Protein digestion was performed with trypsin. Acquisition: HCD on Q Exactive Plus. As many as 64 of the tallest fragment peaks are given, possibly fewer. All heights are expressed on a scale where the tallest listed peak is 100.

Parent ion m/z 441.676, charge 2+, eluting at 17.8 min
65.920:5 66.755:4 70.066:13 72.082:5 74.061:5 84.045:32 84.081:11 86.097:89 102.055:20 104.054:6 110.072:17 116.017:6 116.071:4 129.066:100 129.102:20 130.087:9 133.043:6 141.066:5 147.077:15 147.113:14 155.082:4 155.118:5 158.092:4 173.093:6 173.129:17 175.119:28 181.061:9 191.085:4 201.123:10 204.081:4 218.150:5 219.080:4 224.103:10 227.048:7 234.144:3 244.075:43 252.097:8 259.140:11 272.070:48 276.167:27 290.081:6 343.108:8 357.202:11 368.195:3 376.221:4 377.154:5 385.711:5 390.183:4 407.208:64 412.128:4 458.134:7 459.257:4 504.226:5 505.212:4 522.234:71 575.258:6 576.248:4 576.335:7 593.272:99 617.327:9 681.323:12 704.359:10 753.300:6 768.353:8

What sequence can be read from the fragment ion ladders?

Given a precursor m/z of 441.676 and a charge of 2+, the neutral mass equals 881.337 Da.

Reading the y ions from the C-terminus, with water plus a proton (19.018) as the start:
y1 175.119: +156.101 = R
y2 276.167: +101.048 = T
y3 407.208: +131.041 = M
y4 522.234: +115.026 = D
y5 593.272: +71.038 = A
y6 753.300: +160.028 = C(+57.02)
The last y ion falls 129.04 short of MH+, which corresponds to E

The peptide matched here is EC(cam)ADMTR; its mass is calculated as 881.337 Da.

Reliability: 99%
Annotated peaks: 593.272 [y5], 522.234 [y4], 407.208 [y3], 272.070 [b2-H2O], 84.045 [immonium E-H2O], 175.119 [y1], 276.167 [y2], 102.055 [a1], 259.140 [y2-NH3], 343.108 [b3-H2O], 458.134 [b4-H2O], 104.054 [immonium M], 575.258 [y5-H2O], 133.043 [immonium C(cam)], 753.300 [y6], 290.081 [b2], 74.061 [immonium T], 377.154 [y6++], 504.226 [y4-H2O], 505.212 [y4-NH3], 158.092 [y1-NH3], 390.183 [y3-NH3], 576.248 [y5-NH3]